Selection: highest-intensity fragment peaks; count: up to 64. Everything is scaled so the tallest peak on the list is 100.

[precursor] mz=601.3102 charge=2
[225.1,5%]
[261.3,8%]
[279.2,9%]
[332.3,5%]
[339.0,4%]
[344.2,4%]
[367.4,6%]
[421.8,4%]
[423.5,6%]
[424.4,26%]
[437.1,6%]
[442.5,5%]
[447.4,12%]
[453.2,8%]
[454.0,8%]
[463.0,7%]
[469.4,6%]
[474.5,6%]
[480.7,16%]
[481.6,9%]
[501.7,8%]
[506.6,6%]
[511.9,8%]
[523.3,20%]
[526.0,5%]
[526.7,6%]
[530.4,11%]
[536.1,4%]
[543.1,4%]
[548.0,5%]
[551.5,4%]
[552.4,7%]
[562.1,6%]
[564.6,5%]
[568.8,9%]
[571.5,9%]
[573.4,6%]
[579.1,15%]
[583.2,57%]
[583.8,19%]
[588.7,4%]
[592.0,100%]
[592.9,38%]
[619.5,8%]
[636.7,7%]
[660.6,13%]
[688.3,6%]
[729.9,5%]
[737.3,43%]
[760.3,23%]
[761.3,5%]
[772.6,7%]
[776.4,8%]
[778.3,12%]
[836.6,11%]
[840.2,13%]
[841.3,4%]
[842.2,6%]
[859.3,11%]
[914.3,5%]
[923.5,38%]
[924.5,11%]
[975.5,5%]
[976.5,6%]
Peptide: YDSVTIVYNK
Confidence: 0.99
Also possible: -
Formula: C55H84N12O18
Matched intensity: 40%
Cleavages seen: 5 of 9
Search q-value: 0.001
Protein match: ATP synthase subunit gamma, mitochondrial (M408DRAFT_331856, A0A0C2X4S4)
Species: Serendipita vermifera
Stretches of unproven order: Y1-D2, T5-I6, Y8-K10
Explained peaks: 592.0 = precursor-H2O++, 737.3 = y6, 923.5 = y8, 424.4 = y3, 760.3 = b7-H2O, 523.3 = y4, 778.3 = b7, 447.4 = b4-H2O, 924.5 = y8 iso1, 836.6 = y7, 279.2 = b2, 761.3 = b7-H2O iso1

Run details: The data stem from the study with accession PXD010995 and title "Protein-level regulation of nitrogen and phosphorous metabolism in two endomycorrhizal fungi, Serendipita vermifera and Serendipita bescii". Sample species: Serendipita vermifera MAFF 305830. Sample details: method: 2D LC-MS/MS, LTQ Orbitrap. Enzymatic digestion was performed using trypsin. The fragment scans are low resolution (about ±0.5 m/z).